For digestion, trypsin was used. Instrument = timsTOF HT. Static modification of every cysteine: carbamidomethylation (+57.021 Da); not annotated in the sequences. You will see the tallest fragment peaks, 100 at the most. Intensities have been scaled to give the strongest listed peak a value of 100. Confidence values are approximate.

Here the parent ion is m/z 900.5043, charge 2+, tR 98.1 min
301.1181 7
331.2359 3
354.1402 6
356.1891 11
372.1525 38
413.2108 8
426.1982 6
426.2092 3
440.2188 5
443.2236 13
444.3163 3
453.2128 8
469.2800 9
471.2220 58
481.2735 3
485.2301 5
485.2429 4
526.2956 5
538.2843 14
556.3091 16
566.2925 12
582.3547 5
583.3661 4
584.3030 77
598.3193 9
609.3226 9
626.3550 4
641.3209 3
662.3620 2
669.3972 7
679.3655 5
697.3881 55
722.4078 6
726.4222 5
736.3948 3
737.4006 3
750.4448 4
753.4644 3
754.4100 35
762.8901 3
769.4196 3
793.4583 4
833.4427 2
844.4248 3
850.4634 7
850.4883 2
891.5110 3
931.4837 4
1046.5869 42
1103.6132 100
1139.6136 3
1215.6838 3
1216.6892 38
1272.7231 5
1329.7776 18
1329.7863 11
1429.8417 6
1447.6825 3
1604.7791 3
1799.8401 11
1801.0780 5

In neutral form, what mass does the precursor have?
1798.994 Da = 2 × (m/z − 1.00728).

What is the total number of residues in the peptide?
18 amino acid residues.

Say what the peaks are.
- 301.1181: b4
- 354.1402: b5-H2O
- 372.1525: b5
- 443.2236: a6
- 453.2128: b6-H2O
- 471.2220: b6
- 538.2843: y4
- 556.3091: a7
- 566.2925: b7-H2O
- 584.3030: b7
- 609.3226: y5
- 669.3972: a8
- 697.3881: b8
- 722.4078: y6
- 736.3948: b9-H2O
- 750.4448: y14++
- 754.4100: b9
- 833.4427: b10-H2O
- 850.4634: y7
- 1046.5869: y9
- 1103.6132: y10
- 1216.6892: y11
- 1329.7776: y12

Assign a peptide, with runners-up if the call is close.
DGGAAVLLGPVQLADYLK - 0.99

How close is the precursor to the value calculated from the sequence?
Calculated m/z 900.4987 implies an error of +6.2 ppm.

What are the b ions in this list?
b4, b5, b6, b7, b8 and b9.